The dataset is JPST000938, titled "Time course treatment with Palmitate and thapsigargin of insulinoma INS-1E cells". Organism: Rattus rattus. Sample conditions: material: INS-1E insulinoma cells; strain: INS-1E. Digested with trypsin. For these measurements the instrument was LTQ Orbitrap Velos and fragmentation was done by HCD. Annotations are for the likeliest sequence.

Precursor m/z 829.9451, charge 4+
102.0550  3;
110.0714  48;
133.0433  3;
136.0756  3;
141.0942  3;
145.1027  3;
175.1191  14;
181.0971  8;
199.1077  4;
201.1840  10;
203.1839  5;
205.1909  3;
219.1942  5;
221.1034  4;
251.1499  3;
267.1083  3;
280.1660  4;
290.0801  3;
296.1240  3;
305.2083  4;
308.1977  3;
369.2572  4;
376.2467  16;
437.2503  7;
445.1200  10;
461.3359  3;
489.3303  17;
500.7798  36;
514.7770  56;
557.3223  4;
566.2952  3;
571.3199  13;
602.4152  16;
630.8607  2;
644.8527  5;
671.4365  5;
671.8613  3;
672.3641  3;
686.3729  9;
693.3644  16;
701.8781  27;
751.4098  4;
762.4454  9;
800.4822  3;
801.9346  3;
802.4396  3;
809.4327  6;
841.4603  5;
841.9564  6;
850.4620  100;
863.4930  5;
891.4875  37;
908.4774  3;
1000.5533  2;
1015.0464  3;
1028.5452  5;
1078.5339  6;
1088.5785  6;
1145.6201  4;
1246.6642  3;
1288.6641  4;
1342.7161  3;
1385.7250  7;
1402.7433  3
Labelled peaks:
m/z 175.1191: y1 +R
m/z 437.2503: y3 +VY
m/z 566.2952: y4 +E
m/z 1402.7433: y11
m/z 701.8781: y11 2+
m/z 751.4098: y12 2+ +V
m/z 801.9346: y13 2+ +T
m/z 850.4620: y14 2+ +P
m/z 1015.0464: y17 2+ +TLD
m/z 1088.5785: y18 2+ +F
m/z 376.2467: b1 +(+304.21)-A
m/z 489.3303: b2 +L
m/z 602.4152: b3 +L
m/z 762.4454: b4 +C(+57.02)
m/z 891.4875: b5 +E
m/z 1028.5452: b6 +H
m/z 514.7770: b6 2+
m/z 571.3199: b7 2+ +L
m/z 644.8527: b8 2+ +F
m/z 809.4327: b11 2+ +TLD
m/z 908.4774: b13 2+ +PT
m/z 1078.5339: y8-NH3
m/z 1385.7250: y11-NH3
m/z 693.3644: y11-NH3 2+
m/z 841.4603: y14-H2O 2+
m/z 841.9564: y14-NH3 2+
m/z 686.3729: b9-H2O 2+
m/z 461.3359: a2
m/z 863.4930: a5
m/z 1000.5533: a6
m/z 181.0971: int PT-H2O
m/z 199.1077: int PT
m/z 251.1499: int HL
m/z 267.1083: int EH
m/z 290.0801: int C(+57.02)E
m/z 308.1977: int PPL
m/z 102.0550: imm(E)
m/z 110.0714: imm(H)
m/z 133.0433: imm(C(cam))
m/z 136.0756: imm(Y)
m/z 305.2083: whole tag
m/z 802.4396: y13 2+ isotope
Leading candidate: (+304.21)-ALLC(+57.02)EHLFTLDPTVPPLPFREEVYR
Confidence in the match: 0.99
Next best: none close
Modified residues: an iTRAQ 8-plex tag on the N-terminus and carbamidomethylation on C4; Chemical formula: C147[13C]7H238N37[15N]O41S; Precursor error: -3.6 ppm; Share of listed intensity explained: 80%; From protein: Fatty-acid amide hydrolase 1 (Faah, P97612); Protein positions: 296-320; Observed mass: 3315.751 Da